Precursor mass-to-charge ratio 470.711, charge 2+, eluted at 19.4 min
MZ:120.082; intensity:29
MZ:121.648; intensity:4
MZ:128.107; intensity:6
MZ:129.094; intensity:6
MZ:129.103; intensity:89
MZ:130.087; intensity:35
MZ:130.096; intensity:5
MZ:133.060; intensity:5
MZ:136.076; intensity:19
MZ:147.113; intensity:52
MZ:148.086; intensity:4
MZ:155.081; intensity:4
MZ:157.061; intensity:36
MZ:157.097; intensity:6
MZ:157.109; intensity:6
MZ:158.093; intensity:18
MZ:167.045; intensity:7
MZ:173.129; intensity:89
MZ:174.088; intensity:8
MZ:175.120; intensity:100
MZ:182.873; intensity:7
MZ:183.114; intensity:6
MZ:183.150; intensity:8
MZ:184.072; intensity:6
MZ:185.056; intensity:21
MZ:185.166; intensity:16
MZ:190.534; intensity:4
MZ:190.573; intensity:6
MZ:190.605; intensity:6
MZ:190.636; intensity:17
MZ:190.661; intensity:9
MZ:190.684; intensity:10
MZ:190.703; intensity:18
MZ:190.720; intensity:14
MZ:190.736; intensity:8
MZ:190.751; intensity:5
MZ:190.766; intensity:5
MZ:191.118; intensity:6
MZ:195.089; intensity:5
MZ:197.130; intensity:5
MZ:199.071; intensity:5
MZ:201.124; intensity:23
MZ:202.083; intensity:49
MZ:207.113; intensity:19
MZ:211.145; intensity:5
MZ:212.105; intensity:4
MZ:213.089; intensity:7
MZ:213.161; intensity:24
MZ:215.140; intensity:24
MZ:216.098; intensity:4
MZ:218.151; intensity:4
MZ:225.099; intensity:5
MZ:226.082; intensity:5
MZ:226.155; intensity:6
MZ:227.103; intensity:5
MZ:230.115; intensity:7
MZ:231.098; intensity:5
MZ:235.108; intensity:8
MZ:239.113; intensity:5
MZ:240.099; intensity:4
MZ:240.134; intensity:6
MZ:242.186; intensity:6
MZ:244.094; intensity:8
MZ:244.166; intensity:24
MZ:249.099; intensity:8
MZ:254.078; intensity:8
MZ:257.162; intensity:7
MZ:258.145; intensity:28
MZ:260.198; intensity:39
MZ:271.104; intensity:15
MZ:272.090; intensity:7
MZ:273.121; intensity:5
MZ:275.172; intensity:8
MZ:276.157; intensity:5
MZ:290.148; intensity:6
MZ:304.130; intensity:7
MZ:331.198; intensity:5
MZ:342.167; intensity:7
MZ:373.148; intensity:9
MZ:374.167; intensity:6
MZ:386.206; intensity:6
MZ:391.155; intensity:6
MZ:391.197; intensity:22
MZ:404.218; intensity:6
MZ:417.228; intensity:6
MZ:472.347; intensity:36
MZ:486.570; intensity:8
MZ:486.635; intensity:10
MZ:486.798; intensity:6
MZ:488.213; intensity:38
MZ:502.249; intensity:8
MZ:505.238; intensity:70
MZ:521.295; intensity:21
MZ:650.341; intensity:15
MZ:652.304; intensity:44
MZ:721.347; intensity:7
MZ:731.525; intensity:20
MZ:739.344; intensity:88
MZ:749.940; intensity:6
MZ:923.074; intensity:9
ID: SNSFNTDR
Match confidence: high, 99%
Modified residues: none | Intensity explained: 34% | Bonds covered: 6 of 7 | Source protein: Protein TASOR (TASOR, Q9UK61) | Taxon: Homo sapiens | Measured neutral mass: 939.407 Da | Order not shown by the fragments: S1-N2
Ions assigned: y1 175.120, y2 290.148, y3 391.197, y4 505.238, y5 652.304, y6 739.344, b2 202.083, y1-18 157.109, y1-17 158.093, y2-17 273.121, y3-17 374.167, y4-17 488.213, b2-18 184.072, b2-17 185.056, b3-18 271.104, b3-17 272.090, a2 174.088, Imm-F 120.082

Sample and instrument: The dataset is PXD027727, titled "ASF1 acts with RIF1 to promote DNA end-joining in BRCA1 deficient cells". Source organism: Homo sapiens. The sample: strain: HEK293T; material: cells; genotype: SFB tag knock-in at endogenous RIF1 N-terminus; treatment: bait: SFB-RIF1; extract: chromatin fraction, tandem affinity purification. The protein sample was treated with trypsin for digestion. Acquired on Q Exactive HF with HCD.